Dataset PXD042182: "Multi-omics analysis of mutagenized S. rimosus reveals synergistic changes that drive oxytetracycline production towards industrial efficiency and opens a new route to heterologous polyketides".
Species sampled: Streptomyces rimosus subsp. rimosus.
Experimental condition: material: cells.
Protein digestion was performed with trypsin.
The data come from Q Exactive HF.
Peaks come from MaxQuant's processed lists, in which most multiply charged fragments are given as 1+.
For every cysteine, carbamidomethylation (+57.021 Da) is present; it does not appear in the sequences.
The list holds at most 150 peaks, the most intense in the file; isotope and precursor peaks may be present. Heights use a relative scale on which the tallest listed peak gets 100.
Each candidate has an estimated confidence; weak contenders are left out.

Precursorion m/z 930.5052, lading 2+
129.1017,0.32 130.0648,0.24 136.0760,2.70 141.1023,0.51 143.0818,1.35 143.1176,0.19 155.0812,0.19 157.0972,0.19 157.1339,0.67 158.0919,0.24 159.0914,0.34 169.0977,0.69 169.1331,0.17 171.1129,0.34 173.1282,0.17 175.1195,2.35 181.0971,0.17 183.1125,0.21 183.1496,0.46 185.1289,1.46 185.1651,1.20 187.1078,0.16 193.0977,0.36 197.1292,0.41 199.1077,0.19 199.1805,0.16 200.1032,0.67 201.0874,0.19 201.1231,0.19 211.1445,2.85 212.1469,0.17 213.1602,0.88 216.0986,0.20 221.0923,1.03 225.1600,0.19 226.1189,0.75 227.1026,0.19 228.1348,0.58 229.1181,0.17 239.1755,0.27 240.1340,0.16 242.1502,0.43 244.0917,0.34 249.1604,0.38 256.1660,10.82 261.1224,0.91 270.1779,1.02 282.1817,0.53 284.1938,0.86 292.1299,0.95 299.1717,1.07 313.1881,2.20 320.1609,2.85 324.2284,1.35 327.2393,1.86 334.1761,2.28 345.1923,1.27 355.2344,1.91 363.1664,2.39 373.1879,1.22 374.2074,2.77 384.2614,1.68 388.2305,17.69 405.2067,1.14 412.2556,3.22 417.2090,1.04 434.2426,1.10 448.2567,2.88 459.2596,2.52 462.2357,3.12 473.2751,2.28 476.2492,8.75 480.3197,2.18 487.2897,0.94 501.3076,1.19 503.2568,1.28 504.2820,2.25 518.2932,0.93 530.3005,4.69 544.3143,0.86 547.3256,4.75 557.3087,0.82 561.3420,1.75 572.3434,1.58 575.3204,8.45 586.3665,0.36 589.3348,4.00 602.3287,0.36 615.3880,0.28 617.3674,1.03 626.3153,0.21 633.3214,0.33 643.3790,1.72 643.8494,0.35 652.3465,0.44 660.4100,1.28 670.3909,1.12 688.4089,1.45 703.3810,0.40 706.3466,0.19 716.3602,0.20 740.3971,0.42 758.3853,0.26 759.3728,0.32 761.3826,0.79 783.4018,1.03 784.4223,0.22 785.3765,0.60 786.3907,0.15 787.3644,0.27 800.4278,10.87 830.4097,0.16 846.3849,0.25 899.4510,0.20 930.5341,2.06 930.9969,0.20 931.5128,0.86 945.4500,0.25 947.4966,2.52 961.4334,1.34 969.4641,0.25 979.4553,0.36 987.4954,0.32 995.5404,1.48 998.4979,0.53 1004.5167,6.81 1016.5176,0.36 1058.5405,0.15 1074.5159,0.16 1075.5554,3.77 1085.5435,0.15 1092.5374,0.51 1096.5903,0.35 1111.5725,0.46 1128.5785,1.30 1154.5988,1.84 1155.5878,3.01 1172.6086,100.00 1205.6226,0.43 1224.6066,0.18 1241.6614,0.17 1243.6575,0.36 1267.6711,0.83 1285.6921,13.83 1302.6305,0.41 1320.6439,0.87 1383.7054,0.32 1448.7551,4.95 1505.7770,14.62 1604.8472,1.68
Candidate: AALVGYLPAGFPTVDGGVR
Confidence in the match: 99%
Elemental formula: C86H134N22O24
Mass error: +0.9 ppm
Explained intensity: 75%
Bonds covered: 15 of 18
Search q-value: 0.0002
From protein: Tryptophan synthase alpha chain (trpA, A0ABY3Z9Y0)
Protein's organism: Streptomyces rimosus
Order taken from the database: G16-V18
Fragment annotation: int. VG-CO 129.1017; immonium Y 136.0760; int. PA-CO 141.1023; b2 143.0818; int. VG 157.0972; int. AL-CO 157.1339; y1-NH3 158.0919; int. PA 169.0977; int. PT-CO 171.1129; int. TV-CO 173.1282; y1 175.1195; int. PT-H2O 181.0971; int. TV-H2O 183.1125; int. LP-CO 183.1496; int. AL 185.1289; int. LV-CO 185.1651; int. GY-CO 193.0977; int. PT 199.1077; int. TV 201.1231; int. LP 211.1445; int. LP isotope 212.1469; int. LV 213.1602; int. GY 221.0923; int. PAG 226.1189; b3 256.1660; int. LPA 282.1817; int. VGY 320.1609; a4 327.2393; int. GYL 334.1761; b4 355.2344; int. PAGF 373.1879; int. YLP 374.2074; a5 384.2614; y4 388.2305; b5 412.2556; y5 503.2568; a6 547.3256; b6-H2O 557.3087; b6 575.3204; y6 602.3287; a7 660.4100; b7-H2O 670.3909; b7 688.4089; y7 703.3810; y8-NH3 783.4018; y8 800.4278; y9 947.4966; y10-NH3 987.4954; y10 1004.5167; y11 1075.5554; y12-H2O 1154.5988; y12-NH3 1155.5878; y12 1172.6086; y13-H2O 1267.6711; y13 1285.6921; y14 1448.7551; y15 1505.7770; y16 1604.8472